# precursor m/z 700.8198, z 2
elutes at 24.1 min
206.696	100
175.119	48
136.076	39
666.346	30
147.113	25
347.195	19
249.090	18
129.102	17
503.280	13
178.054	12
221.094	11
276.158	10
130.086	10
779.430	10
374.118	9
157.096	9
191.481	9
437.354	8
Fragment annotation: 147.113: y1 +K; 276.158: y2 +E; 347.195: y3 +A; 503.280: y5 +GV; 666.346: y6 +Y; 779.430: y7 +I; 249.090: b2 +M[Oxidation]T; 129.102: y1-H2O; 130.086: y1-NH3; 221.094: a2; 157.096: internal GV; 374.118: internal DEE; 136.076: immonium Y
Putative peptide: M[Oxidation]TDEEIYGVAEK
Confidence: very strong
Calculated mass: 1399.6177 Da
Mass error: +5.2 ppm
Bond coverage: 7 of 11
Protein match: Pyridoxal 5'-phosphate synthase subunit PdxS (pdxS, Q8U0Q6)
Residues: 183-194
Protein's organism: Pyrococcus furiosus
Measured neutral mass: 1399.625 Da
Order taken from the database: M1-T2, D3-E5, G8-V9

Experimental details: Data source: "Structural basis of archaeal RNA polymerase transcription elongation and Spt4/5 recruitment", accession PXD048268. This sample is of Pyrococcus furiosus origin. Experimental condition: material: His-tag affinity eluate from cell lysate; genotype: His-tagged rpoD (RNA polymerase subunit D); treatment: pulldown bait: His-tagged RNA polymerase; time: 12 hours growth; medium: half-strength SME with yeast extract, peptone, pyruvate; setting: 95 °C, anaerobic. Proteins were proteolysed with trypsin. Acquired on Q Exactive HF.